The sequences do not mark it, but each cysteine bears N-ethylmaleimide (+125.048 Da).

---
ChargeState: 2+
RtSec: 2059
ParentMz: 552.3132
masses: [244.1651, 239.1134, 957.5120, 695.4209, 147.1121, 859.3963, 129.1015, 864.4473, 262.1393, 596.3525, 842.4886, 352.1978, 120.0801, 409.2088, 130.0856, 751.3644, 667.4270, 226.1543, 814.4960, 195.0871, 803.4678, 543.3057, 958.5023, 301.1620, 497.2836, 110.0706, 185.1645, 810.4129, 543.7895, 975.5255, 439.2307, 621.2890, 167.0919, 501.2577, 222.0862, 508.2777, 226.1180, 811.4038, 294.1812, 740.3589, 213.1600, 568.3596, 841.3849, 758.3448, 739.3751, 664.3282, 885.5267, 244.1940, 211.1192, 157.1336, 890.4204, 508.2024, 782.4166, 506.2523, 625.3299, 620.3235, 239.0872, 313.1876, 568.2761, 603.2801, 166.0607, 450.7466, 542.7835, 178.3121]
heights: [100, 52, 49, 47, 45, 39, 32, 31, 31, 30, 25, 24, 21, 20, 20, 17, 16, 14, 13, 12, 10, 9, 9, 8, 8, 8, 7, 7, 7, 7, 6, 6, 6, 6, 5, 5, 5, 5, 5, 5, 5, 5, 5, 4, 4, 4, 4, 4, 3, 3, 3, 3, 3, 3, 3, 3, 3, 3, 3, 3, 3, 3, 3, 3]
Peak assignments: y1 147.11; y2 262.14; y3 409.21; y4 508.28; y7 803.47; b3 301.16; b5 497.28; b6 596.35; b7 695.42; b8 842.49; b9 957.51; y1-H2O 129.10; y1-NH3 130.09; a6 568.36; a7 667.43; a8 814.50; parent-H2O++ 543.31; Imm-F 120.08
Call: GSRPVVVFDK
Conf.: 99%
PTMs: none
Elemental formula: C50H82N14O14
Calculated monoisotopic mass: 1102.6135 Da
Matched intensity: 46%
Measured neutral mass: 1102.612 Da
Stretches of unproven order: G1-R3, P4-V5
Probable second peptide in the scan: THLSFSADPK, 2+, precursor 551.78. Ions: b2 239.11; y2 244.17; b3 352.20; b4 439.23; y6 664.33; y7 751.36; b8 859.40; y8 864.45

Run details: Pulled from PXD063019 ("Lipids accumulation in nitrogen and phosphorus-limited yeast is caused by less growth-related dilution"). The study's record names Yarrowia lipolytica and Rhodotorula toruloides. Sample conditions: strain: IFO0880; material: cells; method: label-free data-dependent acquisition, Orbitrap Fusion Lumos. Proteins were proteolysed with trypsin. Fragmentation by HCD.